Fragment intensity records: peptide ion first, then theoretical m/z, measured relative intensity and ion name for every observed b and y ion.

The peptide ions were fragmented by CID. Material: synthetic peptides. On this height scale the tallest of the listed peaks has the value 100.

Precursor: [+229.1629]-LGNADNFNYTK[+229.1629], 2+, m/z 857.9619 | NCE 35
1) MZ=343.254, I=13, ion=b1
2) MZ=376.276, I=16, ion=y1
3) MZ=400.276, I=5, ion=b2
4) MZ=477.323, I=18, ion=y2
5) MZ=514.319, I=15, ion=b3
6) MZ=585.356, I=9, ion=b4
7) MZ=640.387, I=17, ion=y3
8) MZ=700.383, I=100, ion=b5
9) MZ=754.430, I=15, ion=y4
10) MZ=814.426, I=11, ion=b6
11) MZ=901.498, I=12, ion=y5
12) MZ=961.494, I=9, ion=b7
13) MZ=1015.541, I=92, ion=y6
14) MZ=1075.537, I=14, ion=b8
15) MZ=1130.568, I=18, ion=y7
16) MZ=1201.605, I=11, ion=y8
17) MZ=1238.600, I=15, ion=b9
18) MZ=1315.648, I=7, ion=y9
19) MZ=1339.648, I=9, ion=b10
20) MZ=1372.669, I=26, ion=y10

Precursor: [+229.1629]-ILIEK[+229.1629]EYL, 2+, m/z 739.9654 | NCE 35
1) MZ=343.254, I=37, ion=b1
2) MZ=455.758, I=3, ion=y5++
3) MZ=456.338, I=44, ion=b2
4) MZ=512.300, I=2, ion=y6++
5) MZ=528.365, I=24, ion=b5++
6) MZ=568.842, I=5, ion=y7++
7) MZ=569.422, I=34, ion=b3
8) MZ=592.886, I=100, ion=b6++
9) MZ=674.418, I=74, ion=b7++
10) MZ=698.465, I=34, ion=b4
11) MZ=781.466, I=29, ion=y4
12) MZ=910.508, I=40, ion=y5
13) MZ=1023.592, I=34, ion=y6
14) MZ=1055.723, I=1, ion=b5
15) MZ=1136.676, I=63, ion=y7

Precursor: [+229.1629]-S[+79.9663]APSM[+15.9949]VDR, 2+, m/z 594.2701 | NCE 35
1) MZ=175.119, I=16, ion=y1
2) MZ=290.146, I=6, ion=y2
3) MZ=360.671, I=2, ion=y6++
4) MZ=389.214, I=5, ion=y3
5) MZ=396.189, I=2, ion=y7++
6) MZ=397.169, I=34, ion=b1
7) MZ=468.206, I=9, ion=b2
8) MZ=536.250, I=100, ion=y4
9) MZ=565.258, I=5, ion=b3
10) MZ=623.282, I=3, ion=y5
11) MZ=652.290, I=2, ion=b4
12) MZ=720.334, I=36, ion=y6
13) MZ=791.372, I=44, ion=y7
14) MZ=799.326, I=5, ion=b5
15) MZ=898.394, I=9, ion=b6
16) MZ=1013.421, I=37, ion=b7

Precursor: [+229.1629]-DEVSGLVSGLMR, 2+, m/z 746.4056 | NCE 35
1) MZ=306.159, I=4, ion=y2
2) MZ=345.197, I=57, ion=b1
3) MZ=419.243, I=3, ion=y3
4) MZ=460.255, I=3, ion=y9++
5) MZ=474.240, I=94, ion=b2
6) MZ=476.265, I=9, ion=y4
7) MZ=563.297, I=27, ion=y5
8) MZ=573.308, I=45, ion=b3
9) MZ=574.311, I=8, ion=y11++
10) MZ=660.340, I=28, ion=b4
11) MZ=662.365, I=26, ion=y6
12) MZ=717.362, I=47, ion=b5
13) MZ=775.449, I=10, ion=y7
14) MZ=830.446, I=87, ion=b6
15) MZ=832.471, I=41, ion=y8
16) MZ=919.503, I=100, ion=y9
17) MZ=929.514, I=64, ion=b7
18) MZ=1016.546, I=27, ion=b8
19) MZ=1018.571, I=91, ion=y10
20) MZ=1073.568, I=33, ion=b9
21) MZ=1147.614, I=74, ion=y11
22) MZ=1186.652, I=39, ion=b10
23) MZ=1317.692, I=31, ion=b11

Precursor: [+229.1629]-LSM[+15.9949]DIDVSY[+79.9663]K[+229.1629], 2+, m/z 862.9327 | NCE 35
1) MZ=343.254, I=10, ion=b1
2) MZ=376.276, I=17, ion=y1
3) MZ=430.286, I=9, ion=b2
4) MZ=574.776, I=2, ion=y7++
5) MZ=577.322, I=3, ion=b3
6) MZ=619.305, I=6, ion=y2
7) MZ=648.293, I=1, ion=y8++
8) MZ=691.809, I=2, ion=y9++
9) MZ=692.349, I=34, ion=b4
10) MZ=706.337, I=21, ion=y3
11) MZ=805.433, I=100, ion=b5
12) MZ=920.460, I=64, ion=b6
13) MZ=1019.528, I=10, ion=b7
14) MZ=1033.517, I=43, ion=y6
15) MZ=1106.560, I=3, ion=b8
16) MZ=1148.544, I=7, ion=y7
17) MZ=1295.579, I=3, ion=y8
18) MZ=1349.590, I=3, ion=b9
19) MZ=1382.611, I=8, ion=y9